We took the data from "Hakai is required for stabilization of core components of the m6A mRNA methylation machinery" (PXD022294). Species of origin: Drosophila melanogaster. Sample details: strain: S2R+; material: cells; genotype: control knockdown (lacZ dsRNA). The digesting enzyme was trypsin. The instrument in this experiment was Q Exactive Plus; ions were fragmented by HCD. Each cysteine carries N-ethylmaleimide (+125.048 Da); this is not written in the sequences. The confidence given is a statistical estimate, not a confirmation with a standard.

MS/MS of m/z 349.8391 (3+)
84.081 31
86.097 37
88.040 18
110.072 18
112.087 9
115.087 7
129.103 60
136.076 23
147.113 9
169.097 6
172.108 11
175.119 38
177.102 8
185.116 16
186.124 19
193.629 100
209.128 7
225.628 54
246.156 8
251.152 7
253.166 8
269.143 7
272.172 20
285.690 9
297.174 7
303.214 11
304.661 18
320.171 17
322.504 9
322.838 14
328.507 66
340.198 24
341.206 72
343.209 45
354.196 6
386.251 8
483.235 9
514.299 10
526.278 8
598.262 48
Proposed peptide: RYYDM[+15.9949]KR
Posterior probability: 0.99
Modified residues: oxidation on M5
Monoisotopic mass: 1046.4967 Da
Error: -1.2 ppm
Share of listed intensity explained: 48%
Observed mass: 1046.495 Da
Residues whose order the peaks leave open: R1-Y2
Ion assignments:
- immonium K-NH3, 84.081
- immonium D, 88.040
- immonium R-NH3, 112.087
- immonium Y, 136.076
- y1, 175.119
- y3-CH4SO^2, 193.629
- y3^2, 225.628
- y2, 303.214
- b2, 320.171
- precursor-CH4SO^3, 328.507
- y3-CH4SO, 386.251
- b3, 483.235
- b4, 598.262